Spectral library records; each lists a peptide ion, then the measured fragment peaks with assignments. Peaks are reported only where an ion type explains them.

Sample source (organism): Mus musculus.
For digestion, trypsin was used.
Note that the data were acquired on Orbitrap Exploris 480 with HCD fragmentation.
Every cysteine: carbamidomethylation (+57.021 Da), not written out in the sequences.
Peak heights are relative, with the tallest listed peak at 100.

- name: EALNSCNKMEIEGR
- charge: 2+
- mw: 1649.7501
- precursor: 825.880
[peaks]
169.0604  9 <int. EG-H2O>
173.0918  33 <a2+>
175.1186  44 <y1+>
183.0761  21 <b2-H2O+>
187.0708  26 <int. EG>
201.0866  80 <b2+>
202.0819  10 <int. NS>
228.1337  18 <int. LN>
232.1399  74 <y2+>
243.1330  30 <int. EI>
282.1445  17 <int. IEG-H2O>
296.1604  13 <b3-H2O+>
300.1550  22 <int. IEG>
314.1709  18 <b3+>
361.1825  44 <y3+>
411.1866  25 <b4-NH3+>
474.2670  48 <y4+>
497.2368  17 <b5-H2O+>
568.7636  10 <y9++>
603.3098  62 <y5+>
612.2775  40 <y10++>
660.7852  19 <y11-NH3++>
669.2997  57 <y11++>
717.3296  20 <y6-NH3+>
725.8409  55 <y12++>
734.3477  100 <y6+>
761.3559  30 <y13++>
816.8757  61 <precursor-H2O++>
862.4426  40 <y7+>
959.4636  26 <y8-NH3+>
976.4863  58 <y8+>
1119.4949  9 <y9-NH3+>
1136.5178  57 <y9+>
1177.5042  9 <b10+>
1223.5499  85 <y10+>
1320.5670  26 <y11-NH3+>
1337.5916  73 <y11+>
1450.6786  10 <y12+>
$$$$
Confidence: 99%

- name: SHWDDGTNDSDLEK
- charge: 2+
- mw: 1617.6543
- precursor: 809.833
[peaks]
110.0711  10 <H immonium>
129.1021  16 <y1-H2O+>
130.0861  8 <y1-NH3+>
147.1127  13 <y1+>
159.0915  4 <W immonium>
197.1031  16 <a2+>
207.0874  5 <b2-H2O+>
225.0979  100 <b2+>
258.1445  9 <y2-H2O+>
276.1550  6 <y2+>
296.1503  2 <int. HW-CO>
324.1449  2 <int. HW>
389.2390  8 <y3+>
411.1774  18 <b3+>
504.2670  4 <y4+>
526.2029  6 <b4+>
591.2985  13 <y5+>
641.2287  7 <b5+>
698.2488  2 <b6+>
766.3130  5 <y13++>
799.2985  2 <b7+>
800.8347  3 <precursor-H2O++>
921.4216  3 <y8+>
978.4359  12 <y9+>
1028.3687  3 <b9+>
1093.4642  10 <y10+>
1208.4902  19 <y11+>
1212.4131  3 <b11-H2O+>
1230.4252  10 <b11+>
1343.5170  3 <b12+>
1376.5554  3 <y12-H2O+>
1377.5505  4 <y12-NH3+>
1394.5686  26 <y12+>
$$$$
Confidence: 99%

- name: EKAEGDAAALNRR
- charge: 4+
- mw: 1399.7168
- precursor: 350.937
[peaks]
112.0867  17 <R-NH3 immonium>
158.0924  11 <y1-NH3+>
175.1188  81 <y1+>
240.1352  17 <b2-H2O+>
279.6765  25 <y4++>
311.1712  23 <b3-H2O+>
315.1953  100 <y5++>
386.2327  74 <y7++>
386.6754  8 <b8++>
428.2374  24 <y3-NH3+>
440.2132  10 <b4-H2O+>
443.7460  14 <y8++>
472.2563  15 <y9++>
541.3201  26 <y4-NH3+>
$$$$
Confidence: 99%